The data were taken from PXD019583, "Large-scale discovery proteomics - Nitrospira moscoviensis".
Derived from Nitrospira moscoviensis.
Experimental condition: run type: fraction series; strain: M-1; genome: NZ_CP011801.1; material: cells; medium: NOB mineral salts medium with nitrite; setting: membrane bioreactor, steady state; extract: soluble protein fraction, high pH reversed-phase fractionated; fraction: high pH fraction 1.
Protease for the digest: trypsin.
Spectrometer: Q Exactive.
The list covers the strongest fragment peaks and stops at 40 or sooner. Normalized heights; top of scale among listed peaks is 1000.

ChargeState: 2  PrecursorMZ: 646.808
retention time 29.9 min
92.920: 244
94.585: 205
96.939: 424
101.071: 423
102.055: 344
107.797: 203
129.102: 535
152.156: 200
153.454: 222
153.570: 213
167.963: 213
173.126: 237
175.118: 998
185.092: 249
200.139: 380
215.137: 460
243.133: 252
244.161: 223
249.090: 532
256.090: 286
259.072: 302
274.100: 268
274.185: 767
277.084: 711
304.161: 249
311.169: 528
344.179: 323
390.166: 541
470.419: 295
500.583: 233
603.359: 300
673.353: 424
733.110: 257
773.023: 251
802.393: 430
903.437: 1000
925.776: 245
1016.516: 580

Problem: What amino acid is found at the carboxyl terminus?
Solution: R (arginine).

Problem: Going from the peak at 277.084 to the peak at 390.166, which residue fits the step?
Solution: Gap 113.082: leucine or isoleucine (L/I), residue mass 113.084.

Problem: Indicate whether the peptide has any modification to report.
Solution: Yes. Reportable: oxidation on M1.

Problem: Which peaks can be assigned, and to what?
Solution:
- 175.118: y1 +R
- 304.161: y2 +E
- 673.353: y5 +QQI
- 802.393: y6 +E
- 903.437: y7 +T
- 1016.516: y8 +L
- 277.084: b2 +M[Oxidation]E
- 390.166: b3 +L
- 259.072: b2-H2O
- 249.090: a2
- 344.179: internal ELT
- 101.071: Q immonium
- 102.055: E immonium

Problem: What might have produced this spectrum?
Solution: M[Oxidation]ELTEQQIER
P(correct): 0.99
Other possibilities: nothing close

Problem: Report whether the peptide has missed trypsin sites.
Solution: No.

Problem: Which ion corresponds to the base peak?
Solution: The peak at m/z 903.437 is assigned to y7, which represents the last 7 residues (TEQQIER), charge 1+.

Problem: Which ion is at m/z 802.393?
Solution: m/z 802.393 is labelled y6, which refers to the last 6 residues (EQQIER), charge 1+.